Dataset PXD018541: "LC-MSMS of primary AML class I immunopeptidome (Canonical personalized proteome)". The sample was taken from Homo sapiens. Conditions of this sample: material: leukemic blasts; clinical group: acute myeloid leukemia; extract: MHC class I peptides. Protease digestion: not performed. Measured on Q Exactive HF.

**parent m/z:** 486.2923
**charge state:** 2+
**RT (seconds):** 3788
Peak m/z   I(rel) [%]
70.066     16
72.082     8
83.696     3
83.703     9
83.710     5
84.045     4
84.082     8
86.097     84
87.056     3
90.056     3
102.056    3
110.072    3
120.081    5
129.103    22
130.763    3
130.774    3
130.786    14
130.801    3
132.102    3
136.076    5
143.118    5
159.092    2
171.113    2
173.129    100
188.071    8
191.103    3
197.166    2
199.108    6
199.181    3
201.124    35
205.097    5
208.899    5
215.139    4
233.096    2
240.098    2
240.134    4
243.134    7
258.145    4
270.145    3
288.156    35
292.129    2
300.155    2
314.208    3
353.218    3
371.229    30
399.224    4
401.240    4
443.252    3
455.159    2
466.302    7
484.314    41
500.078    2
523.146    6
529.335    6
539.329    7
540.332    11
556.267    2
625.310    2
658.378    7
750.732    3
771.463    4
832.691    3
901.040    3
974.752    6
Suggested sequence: SLIEKIPTA 99%
Theoretical neutral mass: 970.5699 Da
Error: +0.2 ppm
Matched intensity: 69%
From protein: RNA-binding protein 25 (RBM25, P49756)
Location: 740-748
Taxon: Homo sapiens
Precursor neutral mass: 970.570 Da
Stretches of unproven order: S1-L2
Fragment annotation: y1 = 90.056 | y2 = 191.103 | y3 = 288.156 | y4 = 401.240 | y5 = 529.335 | y6 = 658.378 | y7 = 771.463 | b2 = 201.124 | b3 = 314.208 | b4 = 443.252 | y3-H2O = 270.145 | a2 = 173.129 | internal-PT-CO = 171.113 | internal-PT = 199.108 | internal-IE-CO = 215.139 | internal-EK-H2O = 240.134 | internal-IE = 243.134 | internal-EK = 258.145 | internal-IEK-H2O = 353.218 | internal-IEK = 371.229 | internal-LIEK = 484.314 | Imm-P = 70.066 | Imm-E-H2O = 84.045 | Imm-K-NH3 = 84.082 | Imm-L/I = 86.097 | Imm-E = 102.056